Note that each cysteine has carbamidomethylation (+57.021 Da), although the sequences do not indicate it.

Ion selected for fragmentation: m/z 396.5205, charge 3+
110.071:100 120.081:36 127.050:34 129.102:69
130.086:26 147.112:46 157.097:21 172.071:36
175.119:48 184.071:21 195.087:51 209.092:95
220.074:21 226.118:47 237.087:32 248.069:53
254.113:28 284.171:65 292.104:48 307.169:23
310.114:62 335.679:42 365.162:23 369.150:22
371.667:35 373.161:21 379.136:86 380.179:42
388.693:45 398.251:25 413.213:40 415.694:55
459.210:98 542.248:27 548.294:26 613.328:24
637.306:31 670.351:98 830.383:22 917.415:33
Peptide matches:
- NGVSCGSLEHK (0.50)
- NGVSCGSIEHK (0.50)
I/L variants: identical fragment masses.
Precursor neutral mass: 1186.540 Da
Peak annotations, taking the likeliest candidate:
110.071 → imm(H)
129.102 → y1-H2O
130.086 → y1-NH3
147.112 → y1
157.097 → internal-GV
172.071 → b2
220.074 → internal-SC-CO
248.069 → internal-SC
254.113 → b3-NH3
284.171 → y2
307.169 → y5++
335.679 → y6++
413.213 → y3
415.694 → y7++
459.210 → y8++
613.328 → y5
670.351 → y6
830.383 → y7
917.415 → y8

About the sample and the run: The sample: material: biological traces on historical clothing; extract: SDS-PAGE single band, trypsin digest. Digestion enzyme: trypsin. Source instrument: Orbitrap Astral.